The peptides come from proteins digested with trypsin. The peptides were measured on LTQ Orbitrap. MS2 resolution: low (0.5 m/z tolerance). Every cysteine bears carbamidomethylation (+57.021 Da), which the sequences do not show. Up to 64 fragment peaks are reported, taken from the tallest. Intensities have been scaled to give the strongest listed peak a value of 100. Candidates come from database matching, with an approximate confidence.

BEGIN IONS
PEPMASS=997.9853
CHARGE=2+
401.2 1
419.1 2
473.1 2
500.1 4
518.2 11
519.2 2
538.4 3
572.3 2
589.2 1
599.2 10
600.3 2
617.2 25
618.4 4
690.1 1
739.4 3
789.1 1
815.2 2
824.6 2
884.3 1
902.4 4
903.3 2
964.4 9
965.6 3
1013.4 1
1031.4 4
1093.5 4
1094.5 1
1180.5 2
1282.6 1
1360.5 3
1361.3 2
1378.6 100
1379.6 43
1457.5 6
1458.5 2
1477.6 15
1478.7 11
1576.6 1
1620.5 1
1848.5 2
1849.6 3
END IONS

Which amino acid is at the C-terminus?
K = lysine.

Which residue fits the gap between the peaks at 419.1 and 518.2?
Gap 99.1: valine (V), residue mass 99.1.

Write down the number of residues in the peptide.
A total of 18 residues.

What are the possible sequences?
1. DTMAVVPTSEPETVYDIK: near certain

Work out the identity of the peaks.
{"964.4": "y8", "1093.5": "y9", "1378.6": "y12", "1477.6": "y13", "739.4": "y13++", "419.1": "b4", "518.2": "b5", "617.2": "b6", "815.2": "b8", "902.4": "b9", "1031.4": "b10", "1457.5": "b14", "1360.5": "y12-H2O", "500.1": "b5-H2O", "599.2": "b6-H2O", "884.3": "b9-H2O", "1013.4": "b10-H2O", "519.2": "b5 M+1", "600.3": "b6-H2O M+1", "618.4": "b6 M+1", "903.3": "b9 M+1", "965.6": "y8 M+1", "1094.5": "y9 M+1", "1379.6": "y12 M+1", "1458.5": "b14 M+1", "1478.7": "y13 M+1"}